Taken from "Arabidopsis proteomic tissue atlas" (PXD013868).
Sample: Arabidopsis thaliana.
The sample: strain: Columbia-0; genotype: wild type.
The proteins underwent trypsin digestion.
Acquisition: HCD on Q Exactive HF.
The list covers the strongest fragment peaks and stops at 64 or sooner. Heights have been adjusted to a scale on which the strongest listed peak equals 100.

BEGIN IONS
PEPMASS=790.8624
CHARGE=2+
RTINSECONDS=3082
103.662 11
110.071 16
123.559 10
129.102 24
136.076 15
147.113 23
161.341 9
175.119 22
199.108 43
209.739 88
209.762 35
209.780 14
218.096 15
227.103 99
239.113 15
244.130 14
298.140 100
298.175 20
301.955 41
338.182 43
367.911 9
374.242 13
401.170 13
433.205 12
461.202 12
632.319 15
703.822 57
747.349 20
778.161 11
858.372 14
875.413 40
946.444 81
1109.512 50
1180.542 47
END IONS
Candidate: SSPEAYAQDEENLK
Conf.: 0.99
Next best: nothing close
Modified residues: none | Precursor mass error: +6.4 ppm | Share of listed intensity explained: 51% | Bonds covered: 9 of 13 | Source protein: Probable methyltransferase PMT8 (At1g04430, Q940J9) | Residues: 316-329 | Species: Arabidopsis thaliana
Fragment ions:
mz,ion
147.113,y1
374.242,y3
632.319,y5
747.349,y6
875.413,y7
946.444,y8
1109.512,y9
1180.542,y10
703.822,y12++
401.170,b4
129.102,y1-H2O
858.372,y7-NH3
244.130,a3
298.140,internal-PEA
461.202,internal-PEAY
136.076,immonium Y